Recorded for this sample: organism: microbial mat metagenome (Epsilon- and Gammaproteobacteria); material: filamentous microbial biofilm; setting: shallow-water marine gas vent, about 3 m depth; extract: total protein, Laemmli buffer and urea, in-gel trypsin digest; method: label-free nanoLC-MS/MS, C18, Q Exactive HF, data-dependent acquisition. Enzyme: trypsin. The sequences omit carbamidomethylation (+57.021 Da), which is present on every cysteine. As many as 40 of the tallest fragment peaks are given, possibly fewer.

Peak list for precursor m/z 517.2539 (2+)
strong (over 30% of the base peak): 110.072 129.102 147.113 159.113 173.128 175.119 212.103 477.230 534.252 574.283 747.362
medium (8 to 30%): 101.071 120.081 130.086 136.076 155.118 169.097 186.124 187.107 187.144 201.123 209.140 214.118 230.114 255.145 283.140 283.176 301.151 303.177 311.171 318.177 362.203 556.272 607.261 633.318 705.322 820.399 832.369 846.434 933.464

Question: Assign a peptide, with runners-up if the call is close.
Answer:
1. GATVMPN(deam)GTGK, 98%

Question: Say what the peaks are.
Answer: 147.113 is y1 | 362.203 is y4 | 477.230 is y5 | 574.283 is y6 | 705.322 is y7 | 230.114 is b3 | 129.102 is y1-H2O | 130.086 is y1-NH3 | 186.124 is y2-H2O | 187.107 is y2-NH3 | 556.272 is y6-H2O | 212.103 is b3-H2O | 311.171 is b4-H2O | 101.071 is a2

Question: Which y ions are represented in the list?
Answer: y1, y4, y5, y6 and y7.

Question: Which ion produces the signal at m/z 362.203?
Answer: m/z 362.203 = y4; the last 4 residues (GTGK), charge 1+.

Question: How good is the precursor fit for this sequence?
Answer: The theoretical value, m/z 517.2528, yields a relative error of +2.2 ppm.

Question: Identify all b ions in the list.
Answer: b3.